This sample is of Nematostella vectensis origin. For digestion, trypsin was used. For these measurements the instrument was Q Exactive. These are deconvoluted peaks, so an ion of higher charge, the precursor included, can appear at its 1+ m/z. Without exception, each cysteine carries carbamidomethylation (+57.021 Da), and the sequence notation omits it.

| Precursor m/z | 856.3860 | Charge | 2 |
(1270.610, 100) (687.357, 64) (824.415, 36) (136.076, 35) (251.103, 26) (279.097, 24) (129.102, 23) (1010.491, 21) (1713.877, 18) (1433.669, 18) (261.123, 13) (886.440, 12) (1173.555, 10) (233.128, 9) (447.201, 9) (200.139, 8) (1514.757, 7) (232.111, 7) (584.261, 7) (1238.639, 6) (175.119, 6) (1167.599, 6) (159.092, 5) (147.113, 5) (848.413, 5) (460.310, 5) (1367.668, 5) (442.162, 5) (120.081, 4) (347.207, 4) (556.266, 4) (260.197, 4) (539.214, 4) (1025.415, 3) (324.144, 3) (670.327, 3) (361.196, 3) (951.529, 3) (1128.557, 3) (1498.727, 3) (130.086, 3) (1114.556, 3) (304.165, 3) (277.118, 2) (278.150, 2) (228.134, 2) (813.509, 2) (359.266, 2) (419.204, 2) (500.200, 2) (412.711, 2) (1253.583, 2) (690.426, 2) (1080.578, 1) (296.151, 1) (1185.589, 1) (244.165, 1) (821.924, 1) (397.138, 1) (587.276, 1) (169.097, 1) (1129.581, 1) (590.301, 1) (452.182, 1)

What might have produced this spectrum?
DYYPYWHPTQWR, probability 0.99

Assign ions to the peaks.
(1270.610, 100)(y9) (687.357, 64)(y5) (824.415, 36)(y6) (136.076, 35)(immonium Y) (251.103, 26)(a2) (279.097, 24)(b2) (129.102, 23)(?) (1010.491, 21)(y7) (1713.877, 18)(?) (1433.669, 18)(y10) (261.123, 13)(internal-YP) (886.440, 12)(?) (1173.555, 10)(y8) (233.128, 9)(internal-YP-CO) (447.201, 9)(internal-PYW) (200.139, 8)(?) (1514.757, 7)(?) (232.111, 7)(?) (584.261, 7)(internal-PYWH) (1238.639, 6)(?) (175.119, 6)(y1) (1167.599, 6)(?) (159.092, 5)(immonium W) (147.113, 5)(?) (848.413, 5)(?) (460.310, 5)(?) (1367.668, 5)(?) (442.162, 5)(b3) (120.081, 4)(?) (347.207, 4)(?) (556.266, 4)(?) (260.197, 4)(?) (539.214, 4)(b4) (1025.415, 3)(b7) (324.144, 3)(internal-WH) (670.327, 3)(y5-NH3) (361.196, 3)(y2) (951.529, 3)(?) (1128.557, 3)(?) (1498.727, 3)(?) (130.086, 3)(?) (1114.556, 3)(?) (304.165, 3)(?) (277.118, 2)(?) (278.150, 2)(?) (228.134, 2)(?) (813.509, 2)(?) (359.266, 2)(?) (419.204, 2)(?) (500.200, 2)(?) (412.711, 2)(y6^2) (1253.583, 2)(y9-NH3) (690.426, 2)(?) (1080.578, 1)(?) (296.151, 1)(internal-WH-CO) (1185.589, 1)(?) (244.165, 1)(?) (821.924, 1)(?) (397.138, 1)(?) (587.276, 1)(y8^2) (169.097, 1)(?) (1129.581, 1)(?) (590.301, 1)(y4) (452.182, 1)(?)

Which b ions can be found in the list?
b2, b3, b4 and b7.

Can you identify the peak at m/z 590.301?
The annotation at m/z 590.301 is y4, which stands for the last 4 residues (TQWR), charge 1+.